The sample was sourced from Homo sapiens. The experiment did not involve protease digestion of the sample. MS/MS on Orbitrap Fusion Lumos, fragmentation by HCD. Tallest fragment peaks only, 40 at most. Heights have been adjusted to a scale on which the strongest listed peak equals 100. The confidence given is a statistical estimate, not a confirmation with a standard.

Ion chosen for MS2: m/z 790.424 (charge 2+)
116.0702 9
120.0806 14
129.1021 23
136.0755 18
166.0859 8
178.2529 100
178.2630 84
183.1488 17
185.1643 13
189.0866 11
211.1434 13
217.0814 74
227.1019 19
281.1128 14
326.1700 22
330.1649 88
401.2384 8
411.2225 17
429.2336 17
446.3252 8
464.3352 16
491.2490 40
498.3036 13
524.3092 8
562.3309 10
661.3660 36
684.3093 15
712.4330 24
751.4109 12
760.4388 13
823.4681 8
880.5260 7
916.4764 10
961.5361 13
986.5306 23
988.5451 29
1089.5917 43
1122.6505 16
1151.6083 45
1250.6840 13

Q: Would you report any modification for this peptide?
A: No, nothing to report.

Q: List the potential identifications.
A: SELVYGAKLQPLDF
Conf.: 99%
Next best: nothing close

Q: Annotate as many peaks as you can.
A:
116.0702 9 unknown
120.0806 14 imm(F)
129.1021 23 unknown
136.0755 18 imm(Y)
166.0859 8 y1
178.2529 100 unknown
178.2630 84 unknown
183.1488 17 int. PL-CO
185.1643 13 unknown
189.0866 11 a2
211.1434 13 int. PL
217.0814 74 b2
227.1019 19 unknown
281.1128 14 y2
326.1700 22 int. PLD
330.1649 88 b3
401.2384 8 a4
411.2225 17 b4-H2O
429.2336 17 b4
446.3252 8 unknown
464.3352 16 unknown
491.2490 40 y4
498.3036 13 unknown
524.3092 8 unknown
562.3309 10 unknown
661.3660 36 unknown
684.3093 15 unknown
712.4330 24 unknown
751.4109 12 unknown
760.4388 13 unknown
823.4681 8 unknown
880.5260 7 unknown
916.4764 10 unknown
961.5361 13 b9
986.5306 23 unknown
988.5451 29 y9
1089.5917 43 b10
1122.6505 16 unknown
1151.6083 45 y10
1250.6840 13 y11

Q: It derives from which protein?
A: Antithrombin-III (SERPINC1, P01008), residues 194 to 207.

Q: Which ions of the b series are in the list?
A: b2, b3, b4, b9 and b10.

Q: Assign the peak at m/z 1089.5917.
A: The m/z 1089.5917 peak is b10, meaning the first 10 residues (SELVYGAKLQ), charge 1+.